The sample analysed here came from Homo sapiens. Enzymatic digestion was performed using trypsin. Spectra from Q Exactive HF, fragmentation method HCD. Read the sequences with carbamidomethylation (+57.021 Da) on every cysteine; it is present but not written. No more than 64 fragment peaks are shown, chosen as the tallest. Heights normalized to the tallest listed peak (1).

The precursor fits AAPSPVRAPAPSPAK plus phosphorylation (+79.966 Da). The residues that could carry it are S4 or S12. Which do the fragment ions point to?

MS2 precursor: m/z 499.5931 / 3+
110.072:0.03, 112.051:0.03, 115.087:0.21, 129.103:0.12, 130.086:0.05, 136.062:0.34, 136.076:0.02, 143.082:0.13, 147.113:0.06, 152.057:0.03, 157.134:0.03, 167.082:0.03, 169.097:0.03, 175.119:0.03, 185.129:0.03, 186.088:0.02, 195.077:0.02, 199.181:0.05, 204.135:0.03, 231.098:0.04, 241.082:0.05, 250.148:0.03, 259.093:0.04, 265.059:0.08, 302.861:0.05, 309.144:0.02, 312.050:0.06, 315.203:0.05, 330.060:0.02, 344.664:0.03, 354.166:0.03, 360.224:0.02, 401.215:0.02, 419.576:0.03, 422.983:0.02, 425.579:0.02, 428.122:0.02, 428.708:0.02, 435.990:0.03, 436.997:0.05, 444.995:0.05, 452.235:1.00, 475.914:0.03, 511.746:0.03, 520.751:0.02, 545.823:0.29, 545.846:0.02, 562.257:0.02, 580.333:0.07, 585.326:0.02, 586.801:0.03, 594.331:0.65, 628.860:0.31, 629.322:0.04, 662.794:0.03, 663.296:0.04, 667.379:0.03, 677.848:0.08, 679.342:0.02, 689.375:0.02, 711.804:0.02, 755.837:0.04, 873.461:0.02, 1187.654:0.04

The modification is placed on S4, which gives AAPS(ph)PVRAPAPSPAK. S4, not S12, is consistent with y_5++ at 250.148, y_11++ at 545.823 and y_7 at 667.379.

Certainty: 0.99
Ions assigned:
a_2	115.087
y_1-H2O	129.103
y_1-NH3	130.086
b_2	143.082
y_1	147.113
y_5++	250.148
y_3	315.203
y_13+++	452.235
y_14+++	475.914
y_11++	545.823
y_12-H3PO4++	580.333
y_13-H3PO4++	628.860
y_12++	629.322
y_7	667.379
y_13++	677.848